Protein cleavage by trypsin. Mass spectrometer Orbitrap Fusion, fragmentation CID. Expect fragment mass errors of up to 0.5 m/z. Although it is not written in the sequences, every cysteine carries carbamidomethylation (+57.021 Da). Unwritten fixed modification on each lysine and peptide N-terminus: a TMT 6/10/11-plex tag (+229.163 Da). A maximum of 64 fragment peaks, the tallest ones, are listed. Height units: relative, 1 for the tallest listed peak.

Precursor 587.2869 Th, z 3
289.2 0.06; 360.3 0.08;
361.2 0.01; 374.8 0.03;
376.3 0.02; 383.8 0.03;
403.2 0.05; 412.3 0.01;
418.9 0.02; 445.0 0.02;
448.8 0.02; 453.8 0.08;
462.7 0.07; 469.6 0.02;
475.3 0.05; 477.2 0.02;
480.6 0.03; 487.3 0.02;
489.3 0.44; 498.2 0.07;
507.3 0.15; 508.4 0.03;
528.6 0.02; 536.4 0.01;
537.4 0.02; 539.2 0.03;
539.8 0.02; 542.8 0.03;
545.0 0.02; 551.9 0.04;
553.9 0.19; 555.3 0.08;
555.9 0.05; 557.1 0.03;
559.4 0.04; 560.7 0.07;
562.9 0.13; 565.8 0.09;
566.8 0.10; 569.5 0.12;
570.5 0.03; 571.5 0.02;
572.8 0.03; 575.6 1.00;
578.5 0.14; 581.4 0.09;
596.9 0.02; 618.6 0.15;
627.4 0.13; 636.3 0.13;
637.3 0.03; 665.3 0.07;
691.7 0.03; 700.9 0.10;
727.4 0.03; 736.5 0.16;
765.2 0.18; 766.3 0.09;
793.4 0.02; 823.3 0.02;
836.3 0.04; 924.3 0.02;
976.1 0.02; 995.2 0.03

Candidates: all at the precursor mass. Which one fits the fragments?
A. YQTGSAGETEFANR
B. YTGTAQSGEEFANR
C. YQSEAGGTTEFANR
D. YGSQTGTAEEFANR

D: YGSQTGTAEEFANR. Matching the b and y ions to the spectrum gives 6 for A, 6 for B, 5 for C and 13 for D.

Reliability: 99%
Peak annotations: 289.2 [y2], 360.3 [y3], 361.2 [y3 13C], 418.9 [y7 2+], 453.8 [b7-H2O 2+], 462.7 [b7 2+], 489.3 [b8-H2O 2+ or y4-H2O], 507.3 [y4], 508.4 [y4 13C], 553.9 [b9-H2O 2+], 562.9 [b9 2+], 581.4 [precursor-H2O 3+], 627.4 [b10 2+], 636.3 [y5], 637.3 [y5 13C], 665.3 [b4], 700.9 [b11 2+], 727.4 [b12-H2O 2+], 736.5 [b12 2+], 765.2 [y6], 793.4 [b13 2+]